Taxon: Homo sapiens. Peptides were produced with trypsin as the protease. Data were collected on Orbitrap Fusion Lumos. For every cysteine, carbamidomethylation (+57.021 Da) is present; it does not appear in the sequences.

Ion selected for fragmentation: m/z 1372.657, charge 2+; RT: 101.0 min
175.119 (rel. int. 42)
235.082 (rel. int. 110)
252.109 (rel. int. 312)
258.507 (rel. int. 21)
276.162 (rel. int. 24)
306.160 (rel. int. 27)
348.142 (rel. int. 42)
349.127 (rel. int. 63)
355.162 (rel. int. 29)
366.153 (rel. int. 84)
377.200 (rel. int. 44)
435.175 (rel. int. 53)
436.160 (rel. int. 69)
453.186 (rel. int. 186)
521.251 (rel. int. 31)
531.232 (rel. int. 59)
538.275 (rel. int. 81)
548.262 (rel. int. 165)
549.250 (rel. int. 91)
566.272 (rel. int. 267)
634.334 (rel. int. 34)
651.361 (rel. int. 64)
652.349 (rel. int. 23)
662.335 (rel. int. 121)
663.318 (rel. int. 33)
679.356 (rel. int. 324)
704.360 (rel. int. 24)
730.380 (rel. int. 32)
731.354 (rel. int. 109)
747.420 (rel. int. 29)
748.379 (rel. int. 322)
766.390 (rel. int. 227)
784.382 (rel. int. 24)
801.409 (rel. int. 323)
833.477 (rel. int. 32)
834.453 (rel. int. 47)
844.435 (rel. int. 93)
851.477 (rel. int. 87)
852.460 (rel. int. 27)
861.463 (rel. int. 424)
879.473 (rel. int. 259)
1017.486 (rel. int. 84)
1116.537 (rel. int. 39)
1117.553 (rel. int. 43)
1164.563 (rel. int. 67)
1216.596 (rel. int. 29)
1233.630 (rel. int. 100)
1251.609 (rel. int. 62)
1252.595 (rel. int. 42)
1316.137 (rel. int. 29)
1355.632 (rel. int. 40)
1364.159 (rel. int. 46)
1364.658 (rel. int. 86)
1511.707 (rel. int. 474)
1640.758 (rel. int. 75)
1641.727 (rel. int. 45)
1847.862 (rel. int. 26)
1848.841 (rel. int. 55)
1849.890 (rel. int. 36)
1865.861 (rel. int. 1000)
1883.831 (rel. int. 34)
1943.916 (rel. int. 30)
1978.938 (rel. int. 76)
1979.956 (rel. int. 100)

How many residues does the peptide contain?
A total of 24 residues.

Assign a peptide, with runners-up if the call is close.
- NHNSLLSLPQEPYSFSEPAQQAMR, near certain

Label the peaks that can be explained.
y1 (175.119); b2-NH3 (235.082); b2 (252.109); y2 (306.160); b3-H2O (348.142); b3-NH3 (349.127); int PQE (355.162); b3 (366.153); y3 (377.200); b4-H2O (435.175); b4-NH3 (436.160); b4 (453.186); a5 (538.275); b5-H2O (548.262); b5-NH3 (549.250); b5 (566.272); a6 (651.361); b6-NH3 (662.335); b6 (679.356); y6 (704.360); b7-H2O (748.379); b7 (766.390); y7-NH3 (784.382); y7 (801.409); a8 (851.477); b8-H2O (861.463); b8 (879.473); y9 (1017.486); y10 (1164.563); b11-NH3 (1216.596); b11 (1233.630); prec-NH3²⁺ (1364.159); prec-NH3²⁺+i (1364.658); y13 (1511.707); y14 (1640.758); y16-H2O (1847.862); y16-NH3 (1848.841); y16 (1865.861); b17 (1943.916); y17 (1978.938); y17+i (1979.956)